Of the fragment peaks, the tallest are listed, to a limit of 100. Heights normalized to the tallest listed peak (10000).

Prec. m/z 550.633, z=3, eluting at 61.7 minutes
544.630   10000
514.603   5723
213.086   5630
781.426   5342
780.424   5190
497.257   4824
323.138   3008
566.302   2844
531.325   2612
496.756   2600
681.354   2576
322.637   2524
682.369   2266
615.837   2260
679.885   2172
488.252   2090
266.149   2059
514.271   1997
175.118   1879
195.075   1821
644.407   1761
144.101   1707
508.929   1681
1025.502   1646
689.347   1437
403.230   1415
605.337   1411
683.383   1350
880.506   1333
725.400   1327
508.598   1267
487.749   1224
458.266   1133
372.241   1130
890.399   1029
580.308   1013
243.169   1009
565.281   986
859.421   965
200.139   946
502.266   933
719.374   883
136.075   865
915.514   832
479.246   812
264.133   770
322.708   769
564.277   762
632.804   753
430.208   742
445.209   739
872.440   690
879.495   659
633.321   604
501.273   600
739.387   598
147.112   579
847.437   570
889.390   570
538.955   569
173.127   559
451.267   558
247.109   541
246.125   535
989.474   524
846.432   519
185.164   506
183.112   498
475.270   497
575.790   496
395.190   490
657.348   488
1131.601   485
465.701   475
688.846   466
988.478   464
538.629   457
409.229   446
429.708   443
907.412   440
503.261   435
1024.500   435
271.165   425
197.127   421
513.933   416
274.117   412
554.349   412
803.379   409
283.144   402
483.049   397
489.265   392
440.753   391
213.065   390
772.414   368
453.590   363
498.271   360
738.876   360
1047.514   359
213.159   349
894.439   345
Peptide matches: {"QYKVSEGDVIKVER": 0.99}
PTMs: none
Molecular formula: C72H120N20O24
Calculated monoisotopic mass: 1648.8784 Da
Bonds covered: 9 of 13
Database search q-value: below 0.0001
Protein's organism: [Clostridium] asparagiforme
Measured neutral mass: 1648.877 Da
Order not fixed by the main ion series: Q1-Y2, S5-E6, G7-D8, V12-E13
Annotation: 544.630: precursor-H2O^3+, 566.302: y10^2+, 531.325: y4, 615.837: y11^2+, 679.885: y12^2+, 514.271: y9-NH3^2+, 175.118: y1, 644.407: y5, 403.230: y3, 458.266: y8^2+, 372.241: y6^2+, 502.266: b4-NH3, 136.075: imm. Y, 264.133: a2, 322.708: y5^2+, 445.209: b8-H2O^2+, 989.474: b9-H2O M+1, 1131.601: y10, 988.478: b9-H2O, 907.412: b8, 274.117: b2-H2O, 453.590: y12^3+

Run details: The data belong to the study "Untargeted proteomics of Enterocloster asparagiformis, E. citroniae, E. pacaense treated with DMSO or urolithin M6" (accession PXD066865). The sample: material: cell lysate; treatment: vehicle (DMSO); time: 4 h. The digest was prepared with trypsin. Measured on Orbitrap Fusion.